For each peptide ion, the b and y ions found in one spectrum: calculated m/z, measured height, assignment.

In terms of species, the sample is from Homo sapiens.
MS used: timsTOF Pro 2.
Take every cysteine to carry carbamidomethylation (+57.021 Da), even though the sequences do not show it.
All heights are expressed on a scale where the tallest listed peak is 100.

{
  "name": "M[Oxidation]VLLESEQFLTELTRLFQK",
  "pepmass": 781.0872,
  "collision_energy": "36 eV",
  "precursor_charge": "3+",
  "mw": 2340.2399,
  "mzs": [247.111, 360.195, 422.240, 473.279, 535.324, 602.322, 689.354, 691.425, 698.403, 762.433, 792.473, 826.954, 870.470, 905.557, 934.991, 946.455, 960.511, 991.533, 1034.599, 1048.075, 1093.523, 1097.609, 1135.647, 1248.731, 1395.799, 1523.858],
  "intensities": [43, 17, 48, 49, 57, 31, 40, 24, 67, 5, 41, 29, 23, 23, 100, 60, 37, 88, 13, 40, 38, 49, 41, 42, 64, 13],
  "assignment": ["b2", "b3", "y3", "b4", "y4", "b5", "b6", "y5", "y11(2+)", "y12(2+)", "y6", "y13(2+)", "y14(2+)", "y7", "y15(2+)", "b8", "b16(2+)", "y16(2+)", "y8", "y17(2+)", "b9", "y18(2+)", "y9", "y10", "y11", "y12"]
}

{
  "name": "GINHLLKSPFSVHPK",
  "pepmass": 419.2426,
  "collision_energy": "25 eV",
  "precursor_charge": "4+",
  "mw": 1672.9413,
  "mzs": [381.224, 406.227, 422.215, 480.785, 513.790, 535.299, 567.325, 648.383, 714.393, 776.478, 811.446, 863.510, 898.478, 1252.741],
  "intensities": [100, 46, 29, 74, 54, 54, 60, 45, 28, 58, 32, 48, 5, 52],
  "assignment": ["y3", "y7(2+)", "b4", "b9(2+)", "y9(2+)", "b5", "y5", "b6", "y6", "b7", "y7", "b8", "y8", "y11"]
}

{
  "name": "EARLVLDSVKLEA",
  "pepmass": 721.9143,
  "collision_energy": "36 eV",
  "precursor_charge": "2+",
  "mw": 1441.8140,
  "mzs": [332.182, 357.188, 460.277, 569.341, 682.425, 761.404, 797.452, 884.484, 983.552, 1111.647],
  "intensities": [33, 83, 70, 60, 70, 37, 88, 40, 100, 67],
  "assignment": ["y3", "b3", "y4", "b5", "b6", "y7", "b7", "b8", "b9", "b10"]
}

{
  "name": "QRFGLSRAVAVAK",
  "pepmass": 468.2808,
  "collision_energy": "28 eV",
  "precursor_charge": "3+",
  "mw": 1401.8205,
  "mzs": [423.241, 486.303, 489.257, 508.293, 543.812, 558.361, 559.838, 593.346, 602.341, 628.865, 637.888, 689.373, 916.511],
  "intensities": [70, 33, 12, 33, 51, 23, 28, 100, 12, 50, 37, 25, 23],
  "assignment": ["b7(2+)", "y10(2+)", "b4", "b9(2+)", "b10(2+)", "y6", "y11(2+)", "b11(2+)", "b5", "b12(2+)", "y12(2+)", "b6", "b8"]
}

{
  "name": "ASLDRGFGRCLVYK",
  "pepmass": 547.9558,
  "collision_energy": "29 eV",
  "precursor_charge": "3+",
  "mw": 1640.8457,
  "mzs": [310.176, 387.187, 480.754, 522.329, 543.289, 560.769, 617.311, 628.340, 666.846, 685.854, 742.396, 748.377, 785.912, 1233.616],
  "intensities": [52, 49, 49, 80, 31, 60, 54, 71, 89, 69, 100, 71, 45, 27],
  "assignment": ["y2", "b4", "b9(2+)", "y4", "b5", "b10(2+)", "b11(2+)", "y10(2+)", "b12(2+)", "y11(2+)", "y12(2+)", "b13(2+)", "y13(2+)", "b11"]
}

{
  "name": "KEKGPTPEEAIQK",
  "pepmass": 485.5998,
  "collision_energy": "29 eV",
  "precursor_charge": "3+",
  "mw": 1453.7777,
  "mzs": [258.145, 443.261, 459.293, 498.753, 588.335, 590.814, 599.327, 641.362, 654.843, 663.849, 717.378, 814.430, 867.457, 915.478, 1012.531, 1067.537, 1069.552],
  "intensities": [52, 48, 56, 69, 100, 64, 78, 24, 66, 66, 54, 69, 33, 73, 6, 53, 40],
  "assignment": ["b2", "b4", "y4", "b9(2+)", "y5", "b11(2+)", "y11(2+)", "b6", "b12(2+)", "y12(2+)", "y6", "y7", "b8", "y8", "y9", "b10", "y10"]
}

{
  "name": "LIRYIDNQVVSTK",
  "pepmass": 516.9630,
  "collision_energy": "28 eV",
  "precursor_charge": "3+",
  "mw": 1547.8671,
  "mzs": [248.160, 335.193, 383.277, 388.219, 434.261, 444.751, 508.780, 533.329, 546.340, 558.314, 659.424, 661.388, 661.857, 701.888, 718.399, 774.451, 775.431, 888.494, 890.458, 1016.552, 1115.621, 1214.689],
  "intensities": [47, 75, 54, 100, 61, 54, 47, 43, 60, 40, 42, 52, 47, 43, 64, 52, 28, 30, 24, 33, 25, 24],
  "assignment": ["y2", "y3", "b3", "y7(2+)", "y4", "b7(2+)", "b8(2+)", "y5", "b4", "b9(2+)", "b5", "y6", "y11(2+)", "b12(2+)", "y12(2+)", "b6", "y7", "b7", "y8", "b8", "b9", "b10"]
}

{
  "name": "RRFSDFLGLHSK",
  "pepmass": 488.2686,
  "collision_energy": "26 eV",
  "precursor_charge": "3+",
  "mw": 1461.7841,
  "mzs": [234.145, 331.672, 371.204, 490.259, 502.264, 541.309, 546.801, 547.310, 615.331, 654.393, 658.847, 662.337, 801.462, 809.405, 916.489, 979.511, 1092.595, 1150.589],
  "intensities": [3, 77, 51, 31, 35, 46, 100, 39, 82, 26, 37, 26, 77, 18, 23, 3, 16, 26],
  "assignment": ["y2", "b5(2+)", "y3", "b8(2+)", "y9(2+)", "y5", "b9(2+)", "b4", "b10(2+)", "y6", "b11(2+)", "b5", "y7", "b6", "y8", "b8", "b9", "y10"]
}

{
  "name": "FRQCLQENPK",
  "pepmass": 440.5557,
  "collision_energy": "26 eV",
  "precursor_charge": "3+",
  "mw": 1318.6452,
  "mzs": [244.166, 304.177, 358.208, 432.235, 487.251, 592.266, 615.310, 705.350, 728.394, 833.409, 962.451],
  "intensities": [58, 99, 47, 72, 31, 100, 80, 43, 26, 24, 26],
  "assignment": ["y2", "b2", "y3", "b3", "y4", "b4", "y5", "b5", "y6", "b6", "b7"]
}

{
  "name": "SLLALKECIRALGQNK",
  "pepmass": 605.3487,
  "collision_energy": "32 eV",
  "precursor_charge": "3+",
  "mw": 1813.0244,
  "mzs": [201.123, 261.156, 314.207, 385.245, 446.236, 514.794, 530.290, 594.811, 658.859, 684.905, 713.416, 715.401, 750.919, 777.445, 786.458, 807.461, 834.467, 1059.573, 1188.615],
  "intensities": [30, 24, 28, 22, 32, 30, 26, 55, 34, 24, 46, 47, 100, 53, 22, 29, 3, 12, 34],
  "assignment": ["b2", "y2", "b3", "b4", "y4", "b9(2+)", "y9(2+)", "y10(2+)", "y11(2+)", "b12(2+)", "b13(2+)", "y12(2+)", "y13(2+)", "b14(2+)", "y7", "y14(2+)", "b15(2+)", "y9", "y10"]
}